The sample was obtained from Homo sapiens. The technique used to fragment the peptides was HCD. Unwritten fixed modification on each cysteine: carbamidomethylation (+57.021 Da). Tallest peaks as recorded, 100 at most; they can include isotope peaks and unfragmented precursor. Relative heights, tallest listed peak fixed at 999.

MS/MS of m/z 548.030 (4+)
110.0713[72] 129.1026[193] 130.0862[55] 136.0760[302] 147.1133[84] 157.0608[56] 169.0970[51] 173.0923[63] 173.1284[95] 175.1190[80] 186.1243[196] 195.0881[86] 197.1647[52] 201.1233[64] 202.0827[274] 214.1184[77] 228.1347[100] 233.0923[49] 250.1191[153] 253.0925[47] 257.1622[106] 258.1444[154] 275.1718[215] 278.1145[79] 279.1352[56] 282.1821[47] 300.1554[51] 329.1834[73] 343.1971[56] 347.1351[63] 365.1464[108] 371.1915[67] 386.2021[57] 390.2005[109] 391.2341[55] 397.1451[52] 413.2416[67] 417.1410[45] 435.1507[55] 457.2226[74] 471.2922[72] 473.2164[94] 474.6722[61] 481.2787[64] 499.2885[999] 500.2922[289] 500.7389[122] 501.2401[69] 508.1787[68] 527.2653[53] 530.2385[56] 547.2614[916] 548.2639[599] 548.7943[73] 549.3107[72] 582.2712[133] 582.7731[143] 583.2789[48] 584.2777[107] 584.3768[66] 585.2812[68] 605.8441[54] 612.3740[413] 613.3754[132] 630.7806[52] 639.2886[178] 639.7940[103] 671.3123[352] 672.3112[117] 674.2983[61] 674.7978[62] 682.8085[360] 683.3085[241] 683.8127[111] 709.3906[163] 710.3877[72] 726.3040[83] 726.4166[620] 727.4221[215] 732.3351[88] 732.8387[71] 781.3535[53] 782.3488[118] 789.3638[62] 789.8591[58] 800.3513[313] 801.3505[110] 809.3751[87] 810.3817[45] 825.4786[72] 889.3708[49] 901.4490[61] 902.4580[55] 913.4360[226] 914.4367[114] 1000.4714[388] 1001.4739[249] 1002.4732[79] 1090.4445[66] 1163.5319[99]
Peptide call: KAEGLINVSNYSLESGHDQK
P(correct): 99%
Formula: C93H149N27O34
Theoretical neutral mass: 2188.0760 Da
From protein: Connector enhancer of kinase suppressor of ras 1 (CNKSR1, Q969H4)
Protein's organism: Homo sapiens
Order taken from the database: K1-E3
Identified fragments:
mz,ion
147.1133,y1
275.1718,y2
390.2005,y3
527.2653,y4
584.2777,y5
671.3123,y6
800.3513,y7
913.4360,y8
457.2226,y8++
1000.4714,y9
500.7389,y9++
1163.5319,y10
582.2712,y10++
639.2886,y11++
682.8085,y12++
732.3351,y13++
789.3638,y14++
329.1834,b3
386.2021,b4
499.2885,b5
612.3740,b6
726.4166,b7
825.4786,b8
413.2416,b8++
129.1026,y1-H2O
130.0862,y1-NH3
257.1622,y2-H2O
258.1444,y2-NH3
782.3488,y7-H2O
630.7806,y11-NH3++
674.2983,y12-NH3++
481.2787,b5-H2O
709.3906,b7-NH3
471.2922,a5
584.3768,a6
173.1284,int(SL-CO)
186.1243,int(NV-CO)
195.0881,int(GH)
201.1233,int(SL)
202.0827,int(SN)
214.1184,int(NV)
228.1347,int(IN)
250.1191,int(NY-CO)
253.0925,int(HD)
278.1145,int(NY)
300.1554,int(EGL)
347.1351,int(SNY-H2O)
365.1464,int(SNY)
371.1915,int(AEGL)
397.1451,int(SGHD)
110.0713,imm(H)
136.0760,imm(Y)
500.2922,b5 iso1
501.2401,y9++ iso1
582.7731,y10++ iso1
583.2789,y10++ iso2
585.2812,y5 iso1
613.3754,b6 iso1
639.7940,y11++ iso1
672.3112,y6 iso1
674.7978,y12-NH3++ iso1
683.3085,y12++ iso1
683.8127,y12++ iso2
710.3877,b7-NH3 iso1
727.4221,b7 iso1
732.8387,y13++ iso1
789.8591,y14++ iso1
801.3505,y7 iso1
914.4367,y8 iso1
1001.4739,y9 iso1
1002.4732,y9 iso2